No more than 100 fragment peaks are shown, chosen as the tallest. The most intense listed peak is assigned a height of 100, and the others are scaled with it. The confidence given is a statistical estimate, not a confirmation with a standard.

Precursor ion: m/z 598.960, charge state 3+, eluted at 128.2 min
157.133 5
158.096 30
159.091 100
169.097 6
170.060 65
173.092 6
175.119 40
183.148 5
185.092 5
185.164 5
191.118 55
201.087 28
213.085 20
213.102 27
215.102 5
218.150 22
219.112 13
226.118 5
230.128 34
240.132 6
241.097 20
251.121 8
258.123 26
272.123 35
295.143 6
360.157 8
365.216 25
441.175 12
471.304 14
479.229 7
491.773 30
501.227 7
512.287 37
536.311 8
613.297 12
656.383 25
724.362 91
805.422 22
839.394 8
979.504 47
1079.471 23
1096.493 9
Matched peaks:
mz,ion
159.091,immonium W
724.362,y6
512.287,y4
272.123,internal AEA
230.128,a2
258.123,b2
365.216,y3
1079.471,y9-NH3
218.150,y2
1096.493,y9
360.157,internal PDF
839.394,y7
501.227,internal KQED
Putative IDs:
* WAEAIKQEDPDFFAK [confident, 99%]
Calculated mass: 1793.8625 Da
Intensity explained: 44%
Bond coverage: 7 of 14
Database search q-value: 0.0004
Species: Pseudomonas aeruginosa
Observed mass: 1793.858 Da
Stretches of unproven order: W1-A2, E3-K6, Q7-E8, P10-D11, A14-K15

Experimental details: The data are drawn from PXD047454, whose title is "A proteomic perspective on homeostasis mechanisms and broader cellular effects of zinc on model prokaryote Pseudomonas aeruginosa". The sample analysed here came from Pseudomonas aeruginosa PAO1. Digestion was done with trypsin. The data come from Q Exactive.